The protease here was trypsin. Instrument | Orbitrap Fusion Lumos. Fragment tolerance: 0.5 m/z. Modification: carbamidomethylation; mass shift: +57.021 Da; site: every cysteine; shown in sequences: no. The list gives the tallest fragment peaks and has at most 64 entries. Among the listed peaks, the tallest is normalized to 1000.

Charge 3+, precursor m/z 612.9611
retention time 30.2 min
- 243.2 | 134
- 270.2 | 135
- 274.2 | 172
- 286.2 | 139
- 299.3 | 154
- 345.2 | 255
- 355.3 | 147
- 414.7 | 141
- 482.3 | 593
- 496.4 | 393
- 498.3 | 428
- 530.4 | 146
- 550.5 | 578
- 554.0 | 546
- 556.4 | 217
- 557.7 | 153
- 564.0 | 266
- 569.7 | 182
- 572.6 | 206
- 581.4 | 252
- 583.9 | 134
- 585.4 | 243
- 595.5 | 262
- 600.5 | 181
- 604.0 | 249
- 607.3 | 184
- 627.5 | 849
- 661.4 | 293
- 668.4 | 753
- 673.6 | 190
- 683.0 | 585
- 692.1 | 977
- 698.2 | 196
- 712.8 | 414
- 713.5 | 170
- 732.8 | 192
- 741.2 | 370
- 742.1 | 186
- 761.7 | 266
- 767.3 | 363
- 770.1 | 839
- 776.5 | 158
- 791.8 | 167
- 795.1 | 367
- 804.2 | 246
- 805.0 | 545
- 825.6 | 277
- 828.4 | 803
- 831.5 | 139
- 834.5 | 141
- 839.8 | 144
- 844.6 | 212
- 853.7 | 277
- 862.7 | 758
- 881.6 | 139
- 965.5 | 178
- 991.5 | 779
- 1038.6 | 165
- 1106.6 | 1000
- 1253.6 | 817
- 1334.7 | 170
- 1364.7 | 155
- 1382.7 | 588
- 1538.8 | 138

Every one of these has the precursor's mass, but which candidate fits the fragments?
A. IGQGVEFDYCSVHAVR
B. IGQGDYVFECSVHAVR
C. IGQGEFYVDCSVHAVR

Choice A (IGQGVEFDYCSVHAVR).

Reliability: 0.99
Interpreted peaks:
274.2,y2
345.2,y3
482.3,y4
581.4,y5
668.4,y6
828.4,y7
991.5,y8
496.4,y8^2
1106.6,y9
554.0,y9^2
1253.6,y10
627.5,y10^2
1382.7,y11
692.1,y11^2
741.2,y12^2
1538.8,y13
770.1,y13^2
862.7,y15^2
299.3,b3
585.4,b10^2
1364.7,y11-H2O
713.5,b7-H2O
414.7,y7^2 or b8-H2O^2
556.4,y14^3 or a6
607.3,parent-H2O^3